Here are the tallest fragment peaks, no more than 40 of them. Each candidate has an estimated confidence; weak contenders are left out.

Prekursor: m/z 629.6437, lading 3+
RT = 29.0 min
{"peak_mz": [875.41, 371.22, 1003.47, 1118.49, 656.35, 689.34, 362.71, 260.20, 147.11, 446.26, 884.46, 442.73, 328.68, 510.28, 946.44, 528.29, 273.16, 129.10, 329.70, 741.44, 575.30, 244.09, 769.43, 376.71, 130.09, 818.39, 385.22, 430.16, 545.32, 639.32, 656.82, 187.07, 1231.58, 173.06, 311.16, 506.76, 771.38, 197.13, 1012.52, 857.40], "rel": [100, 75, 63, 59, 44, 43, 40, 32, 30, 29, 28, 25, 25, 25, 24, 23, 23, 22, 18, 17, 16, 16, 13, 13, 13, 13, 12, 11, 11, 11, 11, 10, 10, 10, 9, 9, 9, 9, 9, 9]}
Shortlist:
* RKNEQLDGAGENEGELK 99%
Molecular formula: C76H127N25O31 | Monoisotopic mass: 1885.9130 Da | Explained intensity: 80% | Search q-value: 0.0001 | Protein: Uncharacterized protein (AXG93_4360s1130, A0A176W1C0) | Protein positions: 175-191 | Taxon: Marchantia polymorpha | Stretches of unproven order: R1-E4, G14-E15
Interpreted peaks: y1 at 147.11 | y2 at 260.20 | y4 at 446.26 | y5 at 575.30 | y6 at 689.34 | y7 at 818.39 | y8 at 875.41 | y9 at 946.44 | y10 at 1003.47 | y11 at 1118.49 | y12 at 1231.58 | b4 at 528.29 | b5 at 656.35 | b5^2 at 328.68 | b6 at 769.43 | b6^2 at 385.22 | b7 at 884.46 | b7^2 at 442.73 | b9 at 1012.52 | b9^2 at 506.76 | b12^2 at 656.82 | y1-18 at 129.10 | y1-17 at 130.09 | y8-18 at 857.40 | b4-18 at 510.28 | b5-17 at 639.32 | b6-17^2 at 376.71 | a6 at 741.44 | DG internal at 173.06 | GE internal at 187.07 | NE internal at 244.09 | GENE internal at 430.16

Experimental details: Origin (species): Marchantia polymorpha. The peptides result from digestion with trypsin. The mass spectrometer used was Orbitrap Exploris 480, with HCD as the fragmentation method.